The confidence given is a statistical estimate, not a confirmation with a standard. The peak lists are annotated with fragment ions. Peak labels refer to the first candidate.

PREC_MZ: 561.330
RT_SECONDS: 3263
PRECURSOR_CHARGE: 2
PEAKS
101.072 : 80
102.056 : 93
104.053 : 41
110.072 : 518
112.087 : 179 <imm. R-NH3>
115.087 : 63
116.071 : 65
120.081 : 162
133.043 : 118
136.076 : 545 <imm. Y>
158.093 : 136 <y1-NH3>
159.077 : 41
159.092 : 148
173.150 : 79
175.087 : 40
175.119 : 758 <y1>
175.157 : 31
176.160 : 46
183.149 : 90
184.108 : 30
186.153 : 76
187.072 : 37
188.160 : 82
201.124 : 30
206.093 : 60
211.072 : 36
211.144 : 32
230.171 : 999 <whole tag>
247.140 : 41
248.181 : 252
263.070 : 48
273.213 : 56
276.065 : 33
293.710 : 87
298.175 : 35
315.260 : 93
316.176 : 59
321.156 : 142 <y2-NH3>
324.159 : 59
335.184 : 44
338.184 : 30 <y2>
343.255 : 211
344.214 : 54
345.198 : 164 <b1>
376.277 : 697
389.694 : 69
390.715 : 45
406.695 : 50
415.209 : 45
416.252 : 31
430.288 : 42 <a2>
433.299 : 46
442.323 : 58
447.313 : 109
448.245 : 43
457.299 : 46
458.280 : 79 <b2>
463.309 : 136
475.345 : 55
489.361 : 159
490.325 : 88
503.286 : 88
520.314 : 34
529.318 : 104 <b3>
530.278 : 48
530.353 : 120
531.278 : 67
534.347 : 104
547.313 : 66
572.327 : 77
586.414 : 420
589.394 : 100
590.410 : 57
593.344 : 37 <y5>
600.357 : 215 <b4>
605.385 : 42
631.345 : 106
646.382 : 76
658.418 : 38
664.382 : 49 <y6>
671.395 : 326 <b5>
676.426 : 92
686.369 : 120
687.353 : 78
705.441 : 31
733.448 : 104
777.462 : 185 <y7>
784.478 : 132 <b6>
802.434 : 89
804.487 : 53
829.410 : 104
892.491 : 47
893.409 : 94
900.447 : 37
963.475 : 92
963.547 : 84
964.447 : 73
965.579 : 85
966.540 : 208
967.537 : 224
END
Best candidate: (tmt)-DLAAALYR - almost certain
PTMs: a TMT 6/10/11-plex tag on the N-terminus
Chemical formula: C48[13C]4H85N12[15N]O14
Intensity explained: 35%
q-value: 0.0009
Observed mass: 1120.645 Da
Likely co-fragmented peptide: (tmt)-LFVSGAC(cam)DASAK(tmt) (3+), giving 376.277 -> y1, 447.313 -> y2, 490.325 -> b2, 534.347 -> y3, 589.394 -> b3, 605.385 -> y4, 676.426 -> b4, 733.448 -> b5, 804.487 -> b6

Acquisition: Proteolytic enzyme: trypsin. Fragment spectra were generated by HCD and measured on Q Exactive.